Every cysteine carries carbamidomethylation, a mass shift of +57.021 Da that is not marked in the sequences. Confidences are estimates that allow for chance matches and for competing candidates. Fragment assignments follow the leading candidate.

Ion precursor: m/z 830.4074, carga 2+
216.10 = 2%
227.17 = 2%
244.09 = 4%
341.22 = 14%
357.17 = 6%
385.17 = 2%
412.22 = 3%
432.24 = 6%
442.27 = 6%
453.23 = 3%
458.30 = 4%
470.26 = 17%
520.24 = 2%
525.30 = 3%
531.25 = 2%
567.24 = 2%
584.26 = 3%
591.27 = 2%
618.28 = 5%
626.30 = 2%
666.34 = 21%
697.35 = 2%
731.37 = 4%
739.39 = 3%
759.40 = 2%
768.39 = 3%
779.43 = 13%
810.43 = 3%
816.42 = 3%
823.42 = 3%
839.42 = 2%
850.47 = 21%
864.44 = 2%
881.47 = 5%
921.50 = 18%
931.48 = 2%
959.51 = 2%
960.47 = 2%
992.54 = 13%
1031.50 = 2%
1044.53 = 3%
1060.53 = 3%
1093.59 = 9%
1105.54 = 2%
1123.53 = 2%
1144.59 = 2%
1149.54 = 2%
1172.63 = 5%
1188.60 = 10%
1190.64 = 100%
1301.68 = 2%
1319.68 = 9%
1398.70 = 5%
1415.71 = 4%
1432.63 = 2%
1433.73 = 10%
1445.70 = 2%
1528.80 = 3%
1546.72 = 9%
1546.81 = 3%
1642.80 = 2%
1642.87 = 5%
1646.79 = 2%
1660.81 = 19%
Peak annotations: 1546.72: y13, 458.30: y4, 626.30: b5, 1149.54: y10, 1432.63: y12-NH3
Candidates:
1) LPNWDCSTLDPTIK (90%)
Theoretical neutral mass: 1658.7974 Da; Share of listed intensity explained: 4%; Backbone bonds with an ion: 4 of 13; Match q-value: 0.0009; Taxon: Mus musculus; Residues the ladder does not order: P2-W4, C6-D10, P11-K14

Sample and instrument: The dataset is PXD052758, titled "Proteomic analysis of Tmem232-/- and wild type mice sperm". Species of origin: Mus musculus. Experimental condition: material: sperm from caudal epididymis; time: 8 weeks old; multiplexed genotypes: Tmem232 knockout and wild type. The peptides come from proteins digested with trypsin. The mass spectrometer used for acquisition was timsTOF Pro. Note that fragments of known charge are reported as if singly charged.